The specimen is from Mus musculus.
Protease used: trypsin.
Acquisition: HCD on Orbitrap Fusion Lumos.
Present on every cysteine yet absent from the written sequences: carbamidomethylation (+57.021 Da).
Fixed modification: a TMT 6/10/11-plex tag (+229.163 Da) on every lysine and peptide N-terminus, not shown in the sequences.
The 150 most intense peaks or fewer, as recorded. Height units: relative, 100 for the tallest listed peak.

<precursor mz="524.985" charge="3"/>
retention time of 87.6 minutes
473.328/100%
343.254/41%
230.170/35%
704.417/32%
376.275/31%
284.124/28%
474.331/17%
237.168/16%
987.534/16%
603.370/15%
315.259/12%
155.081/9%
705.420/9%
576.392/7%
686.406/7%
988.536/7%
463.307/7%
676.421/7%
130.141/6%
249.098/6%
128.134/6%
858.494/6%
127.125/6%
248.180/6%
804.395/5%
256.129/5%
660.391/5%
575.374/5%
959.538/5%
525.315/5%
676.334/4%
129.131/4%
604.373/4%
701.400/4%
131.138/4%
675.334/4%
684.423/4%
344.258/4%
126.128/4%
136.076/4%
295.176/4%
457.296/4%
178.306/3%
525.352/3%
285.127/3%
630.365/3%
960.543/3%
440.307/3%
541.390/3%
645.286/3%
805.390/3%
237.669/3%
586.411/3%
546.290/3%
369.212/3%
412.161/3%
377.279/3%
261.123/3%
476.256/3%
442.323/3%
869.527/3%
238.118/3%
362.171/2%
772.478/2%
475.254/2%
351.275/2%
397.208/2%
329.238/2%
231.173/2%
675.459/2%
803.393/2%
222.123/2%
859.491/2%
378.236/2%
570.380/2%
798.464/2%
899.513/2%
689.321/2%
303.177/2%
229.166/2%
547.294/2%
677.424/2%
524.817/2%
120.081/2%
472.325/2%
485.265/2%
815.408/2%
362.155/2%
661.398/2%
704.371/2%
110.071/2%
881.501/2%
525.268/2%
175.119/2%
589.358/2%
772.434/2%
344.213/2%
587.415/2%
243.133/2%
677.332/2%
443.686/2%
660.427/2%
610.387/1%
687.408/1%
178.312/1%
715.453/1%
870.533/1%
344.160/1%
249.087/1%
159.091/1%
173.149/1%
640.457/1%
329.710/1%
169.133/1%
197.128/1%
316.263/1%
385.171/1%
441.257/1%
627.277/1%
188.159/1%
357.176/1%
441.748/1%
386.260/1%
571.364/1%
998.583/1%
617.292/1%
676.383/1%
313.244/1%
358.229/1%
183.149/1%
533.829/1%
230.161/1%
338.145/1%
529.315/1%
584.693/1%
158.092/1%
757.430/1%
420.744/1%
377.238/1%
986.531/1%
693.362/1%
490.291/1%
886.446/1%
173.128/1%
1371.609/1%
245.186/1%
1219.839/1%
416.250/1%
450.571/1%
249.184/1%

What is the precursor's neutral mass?
The value is 1571.933 Da, the product of (m/z − 1.00728) and 3.

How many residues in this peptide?
Length: 10 residues.

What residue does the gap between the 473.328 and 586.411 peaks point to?
A difference of 113.083 is observed; it matches leucine or isoleucine (L/I), residue mass 113.084.

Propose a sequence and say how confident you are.
IPYTPGEIPK
Match probability: 99%

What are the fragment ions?
126.13: tag reporter | 127.13: tag reporter | 128.13: tag reporter | 129.13: tag reporter | 130.14: tag reporter | 131.14: tag reporter | 136.08: imm Y | 155.08: PG internal | 230.17: tag ion | 231.17: tag ion iso1 | 237.17: y2++ | 237.67: y2++ iso1 | 238.12: TPG-H2O internal | 243.13: EI internal | 256.13: TPG internal | 261.12: PY internal | 284.12: PGE internal | 285.13: PGE internal iso1 | 315.26: a1+ | 316.26: a1+ iso1 | 343.25: b1+ | 344.16: PYT-H2O internal | 344.26: b1+ iso1 | 358.23: y4++ | 362.17: PYT internal | 376.28: y1+ | 377.28: y1+ iso1 | 385.17: TPGE internal | 397.21: PGEI internal | 440.31: b2+ | 473.33: y2+ | 474.33: y2+ iso1 | 575.37: a3+ | 586.41: y3+ | 587.42: y3+ iso1 | 603.37: b3+ | 604.37: b3+ iso1 | 645.29: PYTPGE internal | 676.42: a4+ | 677.42: a4+ iso1 | 686.41: b4-H2O+ | 687.41: b4-H2O+ iso1 | 704.42: b4+ | 705.42: b4+ iso1 | 715.45: y4+ | 772.48: y5+ | 858.49: b6+ | 859.49: b6+ iso1 | 869.53: y6+ | 870.53: y6+ iso1 | 959.54: a7+ | 960.54: a7+ iso1 | 987.53: b7+ | 988.54: b7+ iso1

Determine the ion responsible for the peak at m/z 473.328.
m/z 473.328 represents y2+, namely the last 2 residues (PK), charge 1+.